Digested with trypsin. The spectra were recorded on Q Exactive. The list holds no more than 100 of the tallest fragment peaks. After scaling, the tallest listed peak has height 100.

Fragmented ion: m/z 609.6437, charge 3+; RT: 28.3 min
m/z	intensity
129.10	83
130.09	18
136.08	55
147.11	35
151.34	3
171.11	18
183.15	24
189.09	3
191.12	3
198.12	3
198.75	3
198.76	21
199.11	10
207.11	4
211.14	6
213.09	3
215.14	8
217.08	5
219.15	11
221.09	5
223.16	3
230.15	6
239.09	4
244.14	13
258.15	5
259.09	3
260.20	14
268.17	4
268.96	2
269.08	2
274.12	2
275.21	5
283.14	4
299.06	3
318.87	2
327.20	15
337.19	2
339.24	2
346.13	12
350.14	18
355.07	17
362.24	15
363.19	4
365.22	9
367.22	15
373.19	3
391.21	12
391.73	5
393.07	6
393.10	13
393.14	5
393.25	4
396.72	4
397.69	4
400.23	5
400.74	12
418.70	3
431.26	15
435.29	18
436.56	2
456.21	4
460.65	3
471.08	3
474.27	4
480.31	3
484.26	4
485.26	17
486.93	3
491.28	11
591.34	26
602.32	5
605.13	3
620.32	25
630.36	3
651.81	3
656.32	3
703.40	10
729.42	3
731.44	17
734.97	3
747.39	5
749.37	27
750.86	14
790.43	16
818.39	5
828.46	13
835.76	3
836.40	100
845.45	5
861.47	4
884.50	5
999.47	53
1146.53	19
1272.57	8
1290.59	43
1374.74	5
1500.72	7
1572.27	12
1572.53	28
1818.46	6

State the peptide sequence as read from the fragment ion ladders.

At charge 3+, a precursor m/z of 609.6437 gives a neutral mass of 1825.909 Da.

Start at 19.018 (water plus a proton) and follow the y series from the C-terminus:
y1 147.11: +128.09 = K
y2 275.21: +128.10 = K
y3 362.24: +87.03 = S
y4 491.28: +129.04 = E
y5 620.32: +129.04 = E
y6 749.37: +129.05 = E
y7 836.40: +87.03 = S
y8 999.47: +163.07 = Y
y9 1146.53: +147.06 = F
y11 1290.59: +144.06 = possibly G + S (order not shown)
y13 1500.72: +210.13 = possibly L/I + P (order not shown)
Final y -> MH+: 326.20 = a gap (residues unknown)

The b ions, taken from the N-terminus, build up from a proton (1.007):
b2 199.11: +198.10 = possibly P + T (order not shown)
b3 327.20: +128.09 = K
b ion 828.46: +501.26 = a gap (residues unknown)

The steps fix [gap 198.10]K[gap 210.13][gap 144.06]FYSEEESKK, where a mass stands for residues that they leave open.

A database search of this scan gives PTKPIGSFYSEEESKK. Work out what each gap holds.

The gap of 198.10 is PT, calculated 198.100.
The gap of 210.13 is PI, calculated 210.137.
The gap of 144.06 is GS, calculated 144.053.
Its calculated mass is 1825.910 Da, and the precursor gives 1825.909.

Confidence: 99%
Marked peaks: 147.11: y1, 275.21: y2, 362.24: y3, 491.28: y4, 620.32: y5, 749.37: y6, 836.40: y7, 418.70: y7^2+, 999.47: y8, 1146.53: y9, 1290.59: y11, 1500.72: y13, 750.86: y13^2+, 199.11: b2, 327.20: b3, 828.46: b8, 129.10: y1-H2O, 130.09: y1-NH3, 602.32: y5-H2O, 818.39: y7-H2O, 1272.57: y11-H2O, 171.11: a2, 183.15: int. PI-CO, 189.09: int. SE-CO, 211.14: int. PI, 217.08: int. SE, 230.15: int. TK, 258.15: int. IGS, 259.09: int. EE, 268.17: int. PIG, 346.13: int. SEE, 136.08: imm Y